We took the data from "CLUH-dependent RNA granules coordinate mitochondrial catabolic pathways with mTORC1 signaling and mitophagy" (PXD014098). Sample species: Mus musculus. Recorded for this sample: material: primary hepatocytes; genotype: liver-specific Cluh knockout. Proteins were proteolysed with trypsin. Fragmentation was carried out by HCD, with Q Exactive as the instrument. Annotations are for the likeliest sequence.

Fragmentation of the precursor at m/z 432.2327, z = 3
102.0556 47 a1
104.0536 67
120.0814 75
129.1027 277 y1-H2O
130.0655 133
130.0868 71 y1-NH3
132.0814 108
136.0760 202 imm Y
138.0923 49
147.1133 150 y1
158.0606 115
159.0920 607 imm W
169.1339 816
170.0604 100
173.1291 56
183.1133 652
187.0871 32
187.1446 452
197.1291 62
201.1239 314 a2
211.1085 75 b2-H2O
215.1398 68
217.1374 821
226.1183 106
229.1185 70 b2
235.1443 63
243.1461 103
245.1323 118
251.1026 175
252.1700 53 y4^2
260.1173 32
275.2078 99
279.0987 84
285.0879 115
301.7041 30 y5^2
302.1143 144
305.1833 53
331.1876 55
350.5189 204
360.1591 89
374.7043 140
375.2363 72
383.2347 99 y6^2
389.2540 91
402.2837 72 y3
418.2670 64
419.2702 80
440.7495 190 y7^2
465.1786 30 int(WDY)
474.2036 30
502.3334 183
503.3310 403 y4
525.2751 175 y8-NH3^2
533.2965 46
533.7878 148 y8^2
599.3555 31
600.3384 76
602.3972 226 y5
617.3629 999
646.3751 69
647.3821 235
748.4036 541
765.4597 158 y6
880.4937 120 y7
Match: EVWDYVTVRK - 0.99
Calculated monoisotopic mass: 1293.6717 Da
Mass error: +3.5 ppm
From protein: Retinoid-inducible serine carboxypeptidase (Scpep1, Q920A5)
Measured neutral mass: 1293.676 Da
Order taken from the database: E1-V2, V8-R9